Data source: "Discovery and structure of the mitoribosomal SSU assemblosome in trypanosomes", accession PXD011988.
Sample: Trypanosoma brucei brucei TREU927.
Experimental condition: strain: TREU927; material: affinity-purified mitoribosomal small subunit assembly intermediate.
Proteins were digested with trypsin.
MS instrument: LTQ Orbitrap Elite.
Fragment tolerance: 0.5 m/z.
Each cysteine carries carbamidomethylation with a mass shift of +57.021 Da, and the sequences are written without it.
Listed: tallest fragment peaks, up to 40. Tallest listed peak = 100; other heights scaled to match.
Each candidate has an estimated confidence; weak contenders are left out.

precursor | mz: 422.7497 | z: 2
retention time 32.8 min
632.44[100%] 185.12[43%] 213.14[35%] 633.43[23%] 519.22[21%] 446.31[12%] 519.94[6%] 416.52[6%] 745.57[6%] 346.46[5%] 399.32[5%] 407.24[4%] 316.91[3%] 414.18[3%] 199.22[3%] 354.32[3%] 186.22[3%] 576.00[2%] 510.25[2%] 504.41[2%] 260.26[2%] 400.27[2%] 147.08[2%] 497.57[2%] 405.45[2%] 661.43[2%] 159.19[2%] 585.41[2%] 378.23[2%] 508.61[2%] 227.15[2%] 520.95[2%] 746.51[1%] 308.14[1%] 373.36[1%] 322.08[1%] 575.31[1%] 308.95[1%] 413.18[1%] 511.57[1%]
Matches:
1. VLWGELK: 98%
Chemical formula: C41H65N9O10; Calculated monoisotopic mass: 843.4854 Da; Error: -0.7 ppm; Share of listed intensity explained: 72%; Bonds covered: 5 of 6; Organism: Trypanosoma brucei; Residues the ladder does not order: G4-E5
Peak annotations: {"y1": 147.08, "a2": 185.12, "b2": 213.14, "y2": 260.26, "y5^2": 316.91, "b3": 399.32, "y4": 446.31, "y5": 632.44, "y5 iso1": 633.43, "y6": 745.57, "y6 iso1": 746.51}